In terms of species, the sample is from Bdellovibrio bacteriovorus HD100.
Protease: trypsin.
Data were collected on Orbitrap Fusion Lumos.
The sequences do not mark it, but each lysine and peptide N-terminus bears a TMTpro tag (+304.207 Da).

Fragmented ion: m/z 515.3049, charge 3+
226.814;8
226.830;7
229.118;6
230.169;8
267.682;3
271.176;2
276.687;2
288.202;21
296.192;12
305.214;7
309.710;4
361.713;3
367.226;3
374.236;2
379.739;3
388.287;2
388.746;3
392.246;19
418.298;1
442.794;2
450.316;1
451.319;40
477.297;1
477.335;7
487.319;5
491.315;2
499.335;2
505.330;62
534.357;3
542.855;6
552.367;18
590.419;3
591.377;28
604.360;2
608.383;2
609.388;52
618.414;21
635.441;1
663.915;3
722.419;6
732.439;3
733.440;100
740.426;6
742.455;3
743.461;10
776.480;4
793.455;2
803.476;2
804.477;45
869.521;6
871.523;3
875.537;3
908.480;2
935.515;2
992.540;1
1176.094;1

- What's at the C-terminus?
  K, lysine.

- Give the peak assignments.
  451.319 -> y1 +K; 552.367 -> y2 +T; 276.687 -> y2++; 609.388 -> y3 +G; 740.426 -> y4 +M; 392.246 -> b1 +S; 505.330 -> b2 +L; 618.414 -> b3 +I; 733.440 -> b4 +D; 804.477 -> b5 +A; 935.515 -> b6 +M; 992.540 -> b7 +G; 534.357 -> y2-H2O; 267.682 -> y2-H2O++; 591.377 -> y3-H2O; 296.192 -> y3-H2O++; 722.419 -> y4-H2O; 361.713 -> y4-H2O++; 793.455 -> y5-H2O; 908.480 -> y6-H2O; 487.319 -> b2-H2O; 477.335 -> a2; 590.419 -> a3; 776.480 -> a5; 229.118 -> int. ID; 305.214 -> tag ion

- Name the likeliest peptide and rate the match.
  SLIDAMGTK (prob. 99%)

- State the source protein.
  Serine protease/subtilase (Bd1283, Q6MNH2), residues 444 to 452.